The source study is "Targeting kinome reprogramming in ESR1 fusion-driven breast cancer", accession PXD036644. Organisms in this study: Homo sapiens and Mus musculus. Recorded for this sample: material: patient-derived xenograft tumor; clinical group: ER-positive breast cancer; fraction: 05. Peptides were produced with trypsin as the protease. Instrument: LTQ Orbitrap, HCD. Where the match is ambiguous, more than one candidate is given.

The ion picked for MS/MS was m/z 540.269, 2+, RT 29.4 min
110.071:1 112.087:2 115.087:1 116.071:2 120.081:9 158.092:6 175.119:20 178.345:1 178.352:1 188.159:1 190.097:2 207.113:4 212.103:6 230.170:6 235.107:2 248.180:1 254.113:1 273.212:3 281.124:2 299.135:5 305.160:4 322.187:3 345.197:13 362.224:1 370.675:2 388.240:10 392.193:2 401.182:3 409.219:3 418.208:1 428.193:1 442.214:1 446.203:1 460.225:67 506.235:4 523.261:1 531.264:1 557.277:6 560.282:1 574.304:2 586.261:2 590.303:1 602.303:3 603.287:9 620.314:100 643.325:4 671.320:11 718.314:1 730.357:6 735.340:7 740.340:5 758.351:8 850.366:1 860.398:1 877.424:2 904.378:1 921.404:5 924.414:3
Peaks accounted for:
y1+	175.119
y2+	322.187
y3+	409.219
y4+	523.261
y5+	620.314
y6+	735.340
b1+	345.197
b2+	460.225
b3+	557.277
b4+	671.320
b5+	758.351
y1-NH3+	158.092
y2-NH3+	305.160
y3-NH3+	392.193
y4-NH3+	506.235
y5-H2O+	602.303
y5-NH3+	603.287
y6-NH3+	718.314
b2-H2O+	442.214
b5-H2O+	740.340
a4+	643.325
a5+	730.357
prec-H2O++	531.264
int SF-CO	207.113
int PN	212.103
int SF	235.107
int PNS-H2O	281.124
int PNS	299.135
int PNSF	446.203
Imm-R-NH3	112.087
Imm-F	120.081
tag ion	230.170
Putative peptide: (tmt)-DDPNSFR (confident, 99%)
PTMs: a TMT 6/10/11-plex tag on the N-terminus
Matched intensity: 86%
Bonds covered: 6 of 6
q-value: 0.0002
Taxon: Mus musculus
Residues the ladder does not order: none